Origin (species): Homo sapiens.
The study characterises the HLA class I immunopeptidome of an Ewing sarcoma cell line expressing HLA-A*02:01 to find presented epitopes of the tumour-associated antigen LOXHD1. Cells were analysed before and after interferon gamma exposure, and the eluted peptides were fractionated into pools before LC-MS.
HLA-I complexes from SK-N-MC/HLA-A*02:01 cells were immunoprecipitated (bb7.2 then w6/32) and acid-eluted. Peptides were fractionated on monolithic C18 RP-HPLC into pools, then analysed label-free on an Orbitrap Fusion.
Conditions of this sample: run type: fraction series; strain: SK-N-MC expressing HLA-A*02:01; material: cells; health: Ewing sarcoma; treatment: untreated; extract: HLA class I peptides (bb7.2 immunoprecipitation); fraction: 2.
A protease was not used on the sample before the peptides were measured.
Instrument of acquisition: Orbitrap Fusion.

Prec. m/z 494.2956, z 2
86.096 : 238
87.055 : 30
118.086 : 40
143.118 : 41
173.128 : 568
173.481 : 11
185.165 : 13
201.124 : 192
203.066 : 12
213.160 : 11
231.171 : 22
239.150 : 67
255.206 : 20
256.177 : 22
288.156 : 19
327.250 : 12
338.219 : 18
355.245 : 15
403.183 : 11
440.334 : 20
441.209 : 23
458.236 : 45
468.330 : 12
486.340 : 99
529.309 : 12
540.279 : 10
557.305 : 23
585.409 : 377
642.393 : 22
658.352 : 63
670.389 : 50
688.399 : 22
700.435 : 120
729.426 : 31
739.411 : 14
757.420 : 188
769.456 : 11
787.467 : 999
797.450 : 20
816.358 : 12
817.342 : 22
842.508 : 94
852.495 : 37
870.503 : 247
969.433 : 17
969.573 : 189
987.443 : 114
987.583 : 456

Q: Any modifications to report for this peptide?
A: No modifications to list.

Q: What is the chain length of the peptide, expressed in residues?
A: Residue count: 9.

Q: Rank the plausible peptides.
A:
1. SLSDVRVIV 99%

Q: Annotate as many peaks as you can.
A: y1 118.086; y2 231.171; y4 486.340; y5 585.409; y6 700.435; y7 787.467; b2 201.124; b3 288.156; b4 403.183; b6 658.352; b7 757.420; b8 870.503; y2-H2O 213.160; y4-H2O 468.330; y7-H2O 769.456; b7-H2O 739.411; b8-H2O 852.495; a2 173.128; a7 729.426; a8 842.508; parent 987.583; internal SD 203.066; internal VR 256.177; internal VRV 355.245; internal SDVR 458.236; imm. L/I 86.096

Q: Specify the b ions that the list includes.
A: b2, b3, b4, b6, b7 and b8.

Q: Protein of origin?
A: Ral GTPase-activating protein subunit alpha-2 (RALGAPA2, Q2PPJ7), residues 1455 to 1463.

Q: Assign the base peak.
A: m/z 787.467 is identified as y7, representing the last 7 residues (SDVRVIV), charge 1+.